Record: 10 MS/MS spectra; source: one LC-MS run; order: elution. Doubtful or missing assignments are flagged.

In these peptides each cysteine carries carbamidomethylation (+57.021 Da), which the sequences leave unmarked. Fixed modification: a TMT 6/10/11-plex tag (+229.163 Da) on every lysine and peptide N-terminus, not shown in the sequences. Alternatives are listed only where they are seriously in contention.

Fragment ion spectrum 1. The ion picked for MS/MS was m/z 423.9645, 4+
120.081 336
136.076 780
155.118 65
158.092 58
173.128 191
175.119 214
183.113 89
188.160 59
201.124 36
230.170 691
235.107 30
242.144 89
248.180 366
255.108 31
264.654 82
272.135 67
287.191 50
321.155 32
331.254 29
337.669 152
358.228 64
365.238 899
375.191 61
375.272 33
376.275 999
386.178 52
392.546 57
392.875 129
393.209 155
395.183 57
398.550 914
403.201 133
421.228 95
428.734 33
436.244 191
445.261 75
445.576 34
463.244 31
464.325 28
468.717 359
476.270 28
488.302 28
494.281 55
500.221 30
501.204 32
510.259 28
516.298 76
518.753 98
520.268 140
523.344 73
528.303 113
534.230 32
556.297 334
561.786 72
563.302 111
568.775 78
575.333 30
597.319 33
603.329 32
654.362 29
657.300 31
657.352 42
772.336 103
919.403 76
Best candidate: YYTVFDRDNNR picked at isotope +1
Confidence in the match: almost certain, 99%
Modifications: only the fixed ones | Intensity explained: 52% | Measured neutral mass: 1691.829 Da (M+1 peak) | Stretches of unproven order: Y1-Y2, T3-V4, R7-D8
Peaks accounted for: 365.238 = a1 | 136.076 = imm Y | 230.170 = whole tag | 468.717 = y7++ | 120.081 = imm F | 556.297 = b2 | 175.119 = y1 | 173.128 = int(TV-CO) | 337.669 = y5++ | 403.201 = y3 | 528.303 = a2 | 772.336 = y6-NH3 | 183.113 = int(TV-H2O) | 568.775 = y9++ | 919.403 = y7-NH3 | 272.135 = y2-NH3 | 158.092 = y1-NH3 | 395.183 = y6++ | 386.178 = y3-NH3 | 201.124 = int(TV) | 501.204 = y4-NH3 | 534.230 = int(FDRD) | 657.300 = y5-NH3 | 500.221 = y4-H2O

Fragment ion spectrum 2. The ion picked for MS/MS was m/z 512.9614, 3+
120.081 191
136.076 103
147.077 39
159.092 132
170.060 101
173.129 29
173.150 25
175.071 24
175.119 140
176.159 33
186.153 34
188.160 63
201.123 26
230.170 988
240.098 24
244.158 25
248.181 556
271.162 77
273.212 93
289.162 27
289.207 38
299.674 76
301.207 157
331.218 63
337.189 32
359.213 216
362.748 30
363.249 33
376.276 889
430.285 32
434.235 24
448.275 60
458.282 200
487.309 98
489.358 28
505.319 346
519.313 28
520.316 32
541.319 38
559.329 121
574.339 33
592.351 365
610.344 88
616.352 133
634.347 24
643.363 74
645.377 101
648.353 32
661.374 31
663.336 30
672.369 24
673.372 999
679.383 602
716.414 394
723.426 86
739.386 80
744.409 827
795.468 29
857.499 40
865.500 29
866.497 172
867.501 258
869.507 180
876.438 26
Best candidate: EVTGGAISSEK picked at isotope +1
Confidence in the match: almost certain, 99%
Modifications: only the fixed ones | Intensity explained: 67% | Measured neutral mass: 1535.862 Da (M+1 peak) | Stretches of unproven order: none
Peaks accounted for: 673.372 = b5 | 230.170 = whole tag | 376.276 = y1 | 744.409 = b6 | 679.383 = y4 | 716.414 = a6 | 592.351 = y3 | 505.319 = y2 | 359.213 = b1 | 458.282 = b2 | 616.352 = b4 | 559.329 = b3 | 645.377 = a5 | 487.309 = y2-H2O | 331.218 = a1 | 857.499 = b7 | 147.077 = int(SS-CO) | 541.319 = b3-H2O | 574.339 = y3-H2O | 430.285 = a2 | 661.374 = y4-H2O | 173.129 = int(VT-CO) | 201.123 = int(VT) | 244.158 = y2-H2O++ | 175.071 = int(SS)

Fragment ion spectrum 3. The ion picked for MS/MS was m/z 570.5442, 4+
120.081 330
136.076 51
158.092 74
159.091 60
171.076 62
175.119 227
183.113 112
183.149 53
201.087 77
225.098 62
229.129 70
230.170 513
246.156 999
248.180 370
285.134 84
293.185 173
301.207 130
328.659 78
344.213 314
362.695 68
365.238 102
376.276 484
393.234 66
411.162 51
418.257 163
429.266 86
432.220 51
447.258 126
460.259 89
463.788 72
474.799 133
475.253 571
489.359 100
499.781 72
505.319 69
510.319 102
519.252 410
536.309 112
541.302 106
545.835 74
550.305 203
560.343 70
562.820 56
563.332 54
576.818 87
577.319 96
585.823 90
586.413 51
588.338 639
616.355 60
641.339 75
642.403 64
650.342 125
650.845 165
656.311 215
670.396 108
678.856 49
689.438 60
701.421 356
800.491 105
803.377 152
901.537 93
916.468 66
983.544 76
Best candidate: NMLLVM(ox)DTAEIFHSADAR
Confidence in the match: highly likely, 90%
Modifications: oxidation on M6 | Precursor mass error: +8.2 ppm | Intensity explained: 56% | Measured neutral mass: 2278.148 Da | Stretches of unproven order: M6-E10, A15-D16
Peaks accounted for: 246.156 = y2 | 588.338 = b3 | 475.253 = b2 | 230.170 = whole tag | 519.252 = y5 | 701.421 = b4 | 120.081 = imm F | 344.213 = b1 | 175.119 = y1 | 656.311 = y6 | 803.377 = y7 | 447.258 = a2 | 800.491 = b5 | 285.134 = int(FH) | 328.659 = y6++ | 201.087 = int(AE) | 158.092 = y1-NH3 | 560.343 = a3 | 229.129 = y2-NH3 | 916.468 = y8 | 225.098 = int(HS) | 411.162 = int(HSAD) | 432.220 = y4

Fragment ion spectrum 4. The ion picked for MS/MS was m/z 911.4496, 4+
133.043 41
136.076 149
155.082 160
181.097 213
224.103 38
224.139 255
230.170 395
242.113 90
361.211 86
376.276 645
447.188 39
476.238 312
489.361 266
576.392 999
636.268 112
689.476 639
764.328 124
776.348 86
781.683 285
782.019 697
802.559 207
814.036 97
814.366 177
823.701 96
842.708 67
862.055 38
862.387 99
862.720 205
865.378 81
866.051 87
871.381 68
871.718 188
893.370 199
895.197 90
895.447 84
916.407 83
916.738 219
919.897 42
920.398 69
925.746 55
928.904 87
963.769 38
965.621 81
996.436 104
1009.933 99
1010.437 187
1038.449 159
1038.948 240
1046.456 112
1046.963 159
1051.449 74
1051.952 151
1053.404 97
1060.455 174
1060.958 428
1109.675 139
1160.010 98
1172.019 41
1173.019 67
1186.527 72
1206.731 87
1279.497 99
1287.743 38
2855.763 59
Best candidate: MDCQECPEGYRVTYTPM(ox)APGSYLISIK picked at isotope +2
Confidence in the match: more likely than not, 80%
Also possible: MDCQECPEGYRVTYTP(ox)MAPGSYLISIK picked at isotope +2, less likely, 10%; MDCQECPEGYRVTYTPMAP(ox)GSYLISIK picked at isotope +2, less likely, 5%
Measured neutral mass: 3641.769 Da (M+2 peak)
Peaks accounted for (best match): 576.392 = y3 | 376.276 = y1 | 689.476 = y4 | 1060.958 = b15++ isotope | 230.170 = whole tag | 476.238 = b2 | 489.361 = y2 | 802.559 = y5 | 893.370 = b5 | 1010.437 = b14++ isotope | 1060.455 = b15++ | 155.082 = int(PG) | 1051.952 = b15-NH3++ | 136.076 = imm Y | 1109.675 = y8 | 764.328 = b4 | 636.268 = b3 | 1009.933 = b14++ | 1279.497 = b8 | 1053.404 = b6 | 242.113 = int(PGS) | 1206.731 = y9 | 361.211 = b1 | 965.621 = y6 | 865.378 = a5 | 1051.449 = b15-H2O++ | 920.398 = b13-NH3++ isotope | 919.897 = b13-NH3++ | 133.043 = imm C(cam) | 447.188 = int(PEGY) | 224.103 = int(PGS-H2O)

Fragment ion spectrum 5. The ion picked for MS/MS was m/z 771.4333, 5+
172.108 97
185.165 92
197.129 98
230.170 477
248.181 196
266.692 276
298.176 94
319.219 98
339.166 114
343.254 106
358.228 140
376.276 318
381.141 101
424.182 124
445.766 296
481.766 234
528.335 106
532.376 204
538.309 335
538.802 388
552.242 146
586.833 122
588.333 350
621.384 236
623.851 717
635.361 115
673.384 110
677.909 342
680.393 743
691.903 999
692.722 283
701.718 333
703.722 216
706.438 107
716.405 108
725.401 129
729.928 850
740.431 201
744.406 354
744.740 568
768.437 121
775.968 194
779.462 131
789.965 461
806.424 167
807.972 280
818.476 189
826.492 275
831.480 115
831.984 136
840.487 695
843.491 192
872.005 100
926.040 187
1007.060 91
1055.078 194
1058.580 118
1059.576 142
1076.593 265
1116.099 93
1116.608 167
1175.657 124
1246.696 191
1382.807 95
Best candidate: QGLYDRLPPLPVTP(ox)GMEGAGVVIAVGEGVSDRK picked at isotope +1
Confidence in the match: more likely than not, 65%
Also possible: QGLYDRLPPLPVTPGM(ox)EGAGVVIAVGEGVSDRK picked at isotope +1, less likely, 25%
Measured neutral mass: 3852.130 Da (M+1 peak)
Peaks accounted for (best match): 691.903 = b10++ | 729.928 = y12++ | 680.393 = y11++ | 623.851 = y10++ | 840.487 = b13++ | 230.170 = whole tag | 789.965 = b12++ | 538.802 = y8++ | 588.333 = y9++ | 538.309 = b7++ | 376.276 = y1 | 445.766 = y6++ | 807.972 = y14++ | 266.692 = y2++ | 1076.593 = y8 | 481.766 = b6++ | 532.376 = y2 | 740.431 = b11++ | 843.491 = y15++ | 1246.696 = y10 | 806.424 = b5 | 1059.576 = b7-NH3 isotope | 358.228 = b1 | 831.984 = b13-H2O++ isotope | 779.462 = y13++ | 1175.657 = y9 | 586.833 = b8++ | 1058.580 = b7-NH3 | 635.361 = b9++ | 831.480 = b13-H2O++ | 673.384 = b4-H2O | 528.335 = b3 | 872.005 = y16++ | 197.129 = int(PV) | 1382.807 = b10 | 298.176 = int(PVT)

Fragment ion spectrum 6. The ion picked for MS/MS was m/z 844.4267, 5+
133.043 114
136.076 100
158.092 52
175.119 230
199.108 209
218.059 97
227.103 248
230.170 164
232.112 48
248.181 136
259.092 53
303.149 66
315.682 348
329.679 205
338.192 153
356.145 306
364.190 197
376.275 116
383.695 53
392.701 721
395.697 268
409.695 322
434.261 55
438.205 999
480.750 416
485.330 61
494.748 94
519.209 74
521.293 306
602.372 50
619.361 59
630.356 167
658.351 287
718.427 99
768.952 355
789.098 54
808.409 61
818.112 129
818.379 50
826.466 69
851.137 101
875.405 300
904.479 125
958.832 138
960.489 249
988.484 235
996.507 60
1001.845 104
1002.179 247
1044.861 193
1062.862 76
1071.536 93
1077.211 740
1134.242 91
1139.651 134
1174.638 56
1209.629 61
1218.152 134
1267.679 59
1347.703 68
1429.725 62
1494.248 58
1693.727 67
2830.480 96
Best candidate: FGSHCGIPEEYCVSGVNTWRDQLRPTQLLQNVAR picked at isotope +1
Confidence in the match: almost certain, 98%
Modifications: only the fixed ones | Intensity explained: 68% | Measured neutral mass: 4217.097 Da (M+1 peak) | Stretches of unproven order: F1-G2, G15-R20, Q22-R24, P25-A33
Peaks accounted for: 438.205 = b6++ | 1077.211 = y27+++ | 768.952 = y13++ | 409.695 = b5++ | 356.145 = int(PEE) | 521.293 = b3 | 875.405 = b6 | 658.351 = b4 | 960.489 = a7 | 227.103 = int(PE) | 1002.179 = y25+++ isotope | 988.484 = b7 | 175.119 = y1 | 199.108 = int(PT) | 329.679 = b4++ | 1044.861 = y26+++ | 630.356 = a4 | 230.170 = whole tag | 958.832 = y24+++ | 1218.152 = y21-NH3++ | 1139.651 = y10 | 818.112 = y21+++ | 904.479 = y23+++ | 133.043 = imm C(cam) | 1001.845 = y25+++ | 851.137 = y22+++ | 136.076 = imm Y | 218.059 = int(CG) | 494.748 = b7++ | 519.209 = int(PEEY) | 826.466 = y14++ | 1347.703 = y23-NH3++ | 1267.679 = y22-NH3++ | 1174.638 = y20-NH3++ | 434.261 = b2 | 789.098 = y20+++ | 259.092 = int(EE) | 158.092 = y1-NH3 | 818.379 = b5

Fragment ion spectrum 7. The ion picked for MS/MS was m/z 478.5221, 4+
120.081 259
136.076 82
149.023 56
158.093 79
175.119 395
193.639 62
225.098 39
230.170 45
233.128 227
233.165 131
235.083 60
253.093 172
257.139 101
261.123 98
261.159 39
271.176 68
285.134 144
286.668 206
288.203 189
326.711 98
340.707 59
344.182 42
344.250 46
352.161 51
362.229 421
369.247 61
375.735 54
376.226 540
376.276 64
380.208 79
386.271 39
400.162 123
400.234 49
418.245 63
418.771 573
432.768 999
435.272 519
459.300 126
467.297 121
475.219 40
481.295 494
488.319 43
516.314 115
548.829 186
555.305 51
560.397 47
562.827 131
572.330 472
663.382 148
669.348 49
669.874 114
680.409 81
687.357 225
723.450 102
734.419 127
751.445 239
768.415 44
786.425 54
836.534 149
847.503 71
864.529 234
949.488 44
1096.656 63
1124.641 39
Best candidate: RFFALPYVDHFLR picked at isotope +1
Confidence in the match: almost certain, 99%
Modifications: only the fixed ones | Intensity explained: 79% | Measured neutral mass: 1910.059 Da (M+1 peak) | Stretches of unproven order: none
Peaks accounted for: 432.768 = b5++ | 376.226 = b4++ | 435.272 = y3 | 481.295 = b6++ | 572.330 = y4 | 175.119 = y1 | 120.081 = imm F | 751.445 = b4 | 864.529 = b5 | 233.128 = int(PY-CO) | 687.357 = y5 | 286.668 = y4++ | 288.203 = y2 | 253.093 = int(DH) | 836.534 = a5 | 663.382 = b3-NH3 | 285.134 = int(HF) | 233.165 = int(FL-CO) | 562.827 = b7++ | 734.419 = b4-NH3 | 400.162 = int(DHF) | 516.314 = b2-NH3 | 669.874 = b9++ | 723.450 = a4 | 257.139 = int(HF-CO) | 261.123 = int(PY) | 136.076 = imm Y | 680.409 = b3 | 158.093 = y1-NH3 | 847.503 = b5-NH3 | 271.176 = y2-NH3 | 418.245 = y3-NH3 | 1096.656 = a7 | 193.639 = b1++ | 340.707 = b3++ | 786.425 = y6 | 352.161 = int(VDH) | 555.305 = y4-NH3 | 669.348 = y5-H2O | 230.170 = whole tag | 949.488 = y7 | 768.415 = y6-H2O | 344.182 = y5++ | 475.219 = int(PYVD) | 386.271 = b1 | 1124.641 = b7 | 225.098 = int(DH-CO) | 261.159 = int(FL)

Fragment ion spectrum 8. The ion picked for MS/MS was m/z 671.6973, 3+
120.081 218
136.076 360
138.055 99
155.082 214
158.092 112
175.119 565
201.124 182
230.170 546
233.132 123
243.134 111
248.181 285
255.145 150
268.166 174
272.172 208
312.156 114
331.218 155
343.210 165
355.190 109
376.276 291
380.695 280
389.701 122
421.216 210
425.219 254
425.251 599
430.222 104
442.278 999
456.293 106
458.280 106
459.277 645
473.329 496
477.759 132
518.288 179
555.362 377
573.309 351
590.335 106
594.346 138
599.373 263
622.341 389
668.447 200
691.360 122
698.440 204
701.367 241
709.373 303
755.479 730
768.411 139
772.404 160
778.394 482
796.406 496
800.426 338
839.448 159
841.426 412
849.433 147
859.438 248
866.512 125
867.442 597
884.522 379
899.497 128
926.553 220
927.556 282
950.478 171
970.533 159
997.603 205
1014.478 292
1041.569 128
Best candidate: DLDQASLAAVSQQ(deam)LAPR
Confidence in the match: about even, 55%
Also possible: DLDQASLAAVSQ(deam)QLAPR, about even, 45%
Measured neutral mass: 2012.070 Da
Peaks accounted for (best match): 175.119 = y1 | 230.170 = whole tag | 841.426 = b6-H2O | 573.309 = b3 | 800.426 = y7 | 859.438 = b6 | 701.367 = b4 | 272.172 = y2 | 343.210 = y3 | 772.404 = b5 | 970.533 = y9 | 255.145 = y2-NH3 | 899.497 = y8 | 1041.569 = y10 | 158.092 = y1-NH3 | 456.293 = y4 | 458.280 = b2

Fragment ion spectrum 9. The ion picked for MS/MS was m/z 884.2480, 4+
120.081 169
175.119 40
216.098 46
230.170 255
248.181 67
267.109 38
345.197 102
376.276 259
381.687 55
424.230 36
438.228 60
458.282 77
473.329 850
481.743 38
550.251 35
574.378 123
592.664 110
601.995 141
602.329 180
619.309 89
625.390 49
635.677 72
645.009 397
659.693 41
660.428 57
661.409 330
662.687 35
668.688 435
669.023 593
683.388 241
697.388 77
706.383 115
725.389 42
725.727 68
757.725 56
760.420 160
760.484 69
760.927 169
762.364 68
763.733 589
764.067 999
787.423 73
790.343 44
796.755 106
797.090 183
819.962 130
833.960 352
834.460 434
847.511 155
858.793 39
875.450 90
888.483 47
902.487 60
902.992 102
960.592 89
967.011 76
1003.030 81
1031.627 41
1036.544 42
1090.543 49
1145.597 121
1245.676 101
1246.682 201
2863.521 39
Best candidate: DLPVALREGANPGFHEAIGDVLALSVSTPK picked at isotope +2
Confidence in the match: almost certain, 99%
Modifications: only the fixed ones | Intensity explained: 79% | Measured neutral mass: 3532.963 Da (M+2 peak) | Stretches of unproven order: P3-N11, P12-G13
Peaks accounted for: 764.067 = b20+++ isotope | 473.329 = y2 | 669.023 = b17+++ isotope | 763.733 = b20+++ | 668.688 = b17+++ | 834.460 = b14++ isotope | 645.009 = b16+++ | 833.960 = b14++ | 661.409 = y4 | 376.276 = y1 | 230.170 = whole tag | 683.388 = b11++ | 797.090 = b21+++ isotope | 602.329 = b15+++ isotope | 760.927 = b13++ isotope | 120.081 = imm F | 760.420 = b13++ | 847.511 = y6 | 601.995 = b15+++ | 574.378 = y3 | 706.383 = b18+++ | 796.755 = b21+++ | 902.992 = b15++ isotope | 345.197 = b1 | 960.592 = y7 | 458.282 = b2 | 967.011 = b16++ | 760.484 = y5 | 725.727 = b19+++ isotope | 902.487 = b15++ | 725.389 = b19+++ | 1031.627 = y8 | 267.109 = int(HE)

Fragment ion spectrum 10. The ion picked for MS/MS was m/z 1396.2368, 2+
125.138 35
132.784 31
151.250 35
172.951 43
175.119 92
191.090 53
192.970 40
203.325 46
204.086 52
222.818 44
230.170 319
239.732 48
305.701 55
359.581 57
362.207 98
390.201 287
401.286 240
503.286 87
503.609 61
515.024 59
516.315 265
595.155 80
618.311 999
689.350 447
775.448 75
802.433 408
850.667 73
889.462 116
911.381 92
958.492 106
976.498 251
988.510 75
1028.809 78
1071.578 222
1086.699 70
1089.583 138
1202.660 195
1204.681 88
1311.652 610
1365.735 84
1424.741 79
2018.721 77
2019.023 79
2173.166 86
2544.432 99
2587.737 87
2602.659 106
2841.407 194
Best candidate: CLDAISSLLYLPPEQQTDDLLR picked at isotope +2
Confidence in the match: almost certain, 99%
Modifications: only the fixed ones | Intensity explained: 72% | Measured neutral mass: 2790.459 Da (M+2 peak) | Stretches of unproven order: P12-E14, Q15-D18
Peaks accounted for: 618.311 = b3 | 1311.652 = y11 | 689.350 = b4 | 802.433 = b5 | 230.170 = whole tag | 390.201 = b1 | 516.315 = y4 | 976.498 = b7 | 401.286 = y3 | 1071.578 = b8-H2O | 1202.660 = b9 | 1089.583 = b8 | 889.462 = b6 | 958.492 = b7-H2O | 362.207 = a1 | 175.119 = y1 | 503.286 = b2 | 1365.735 = b10 | 1424.741 = y12 | 988.510 = y8

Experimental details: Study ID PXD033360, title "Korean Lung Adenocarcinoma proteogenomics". Source organism: Homo sapiens. Sample details: material: lung tissue; clinical group: never-smoker lung adenocarcinoma without EGFR or ALK alteration; extract: tryptic peptides, high-pH reversed-phase fraction, global proteome; fraction: 6. The proteins had been digested by trypsin. The peptide ions were fragmented by HCD; the mass spectrometer was Q Exactive.